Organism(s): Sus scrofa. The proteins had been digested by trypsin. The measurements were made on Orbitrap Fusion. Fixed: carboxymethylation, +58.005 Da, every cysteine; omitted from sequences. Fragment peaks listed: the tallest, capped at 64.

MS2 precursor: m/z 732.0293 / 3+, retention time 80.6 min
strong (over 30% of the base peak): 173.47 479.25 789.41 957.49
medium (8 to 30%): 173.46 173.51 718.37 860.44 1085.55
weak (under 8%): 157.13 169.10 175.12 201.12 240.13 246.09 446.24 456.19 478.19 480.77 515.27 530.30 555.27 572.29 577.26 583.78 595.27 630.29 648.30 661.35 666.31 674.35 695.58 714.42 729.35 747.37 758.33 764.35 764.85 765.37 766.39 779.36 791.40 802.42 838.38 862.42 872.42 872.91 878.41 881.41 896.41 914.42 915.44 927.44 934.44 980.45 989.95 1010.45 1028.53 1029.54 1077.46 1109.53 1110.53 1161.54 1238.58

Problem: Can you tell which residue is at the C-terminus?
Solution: Arginine [R].

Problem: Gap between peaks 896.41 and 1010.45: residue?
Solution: It works out to 114.04, which fits asparagine (N) (residue mass 114.04).

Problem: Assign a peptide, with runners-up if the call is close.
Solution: SGSYTVAVMNVGAPAAGMNAAVR [0.99]

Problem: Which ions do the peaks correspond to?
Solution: y1 175.12; y5 530.30; y6 661.35; y7 718.37; y8 789.41; y9 860.44; y10 957.49; y10++ 479.25; y11 1028.53; y12 1085.55; b6 595.27; b7 666.31; b8 765.37; b9 896.41; b10 1010.45; b11 1109.53; b5-H2O 478.19; b6-H2O 577.26; b7-H2O 648.30; b8-H2O 747.37; b9-H2O 878.41; int AP 169.10; int TV 201.12; int APA 240.13; int MN 246.09; b11 13C 1110.53